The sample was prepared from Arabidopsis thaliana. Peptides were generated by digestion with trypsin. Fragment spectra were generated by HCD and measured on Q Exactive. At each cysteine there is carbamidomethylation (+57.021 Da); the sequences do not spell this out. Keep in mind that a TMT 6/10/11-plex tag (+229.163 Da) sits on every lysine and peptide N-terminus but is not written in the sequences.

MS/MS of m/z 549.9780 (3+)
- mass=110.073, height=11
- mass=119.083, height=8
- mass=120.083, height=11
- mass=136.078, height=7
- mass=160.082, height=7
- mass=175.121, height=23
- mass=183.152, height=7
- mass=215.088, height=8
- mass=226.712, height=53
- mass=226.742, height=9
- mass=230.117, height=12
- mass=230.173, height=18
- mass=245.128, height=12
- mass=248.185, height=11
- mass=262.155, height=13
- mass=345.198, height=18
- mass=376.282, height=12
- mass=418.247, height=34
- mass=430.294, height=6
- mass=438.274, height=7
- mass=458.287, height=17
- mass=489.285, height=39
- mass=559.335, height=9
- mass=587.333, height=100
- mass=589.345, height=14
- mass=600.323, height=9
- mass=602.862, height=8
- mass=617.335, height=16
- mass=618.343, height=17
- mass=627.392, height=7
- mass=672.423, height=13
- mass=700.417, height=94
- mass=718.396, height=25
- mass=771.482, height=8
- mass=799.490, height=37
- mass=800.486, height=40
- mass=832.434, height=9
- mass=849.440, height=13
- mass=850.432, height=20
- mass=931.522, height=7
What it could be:
  DIELVMTQAGVSR	0.99
PTMs: only the fixed ones
Chemical formula: C67[13C]4H123N18[15N]O23S
Calculated mass: 1646.8864 Da
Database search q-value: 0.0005
What each peak is:
  175.121 y1
  262.155 y2
  418.247 y4
  489.285 y5
  718.396 y7
  849.440 y8
  345.198 b1
  458.287 b2
  587.333 b3
  700.417 b4
  799.490 b5
  245.128 y2-NH3
  600.323 y6-NH3
  430.294 a2
  559.335 a3
  672.423 a4
  771.482 a5
  230.117 internal TQ
  230.173 intact tag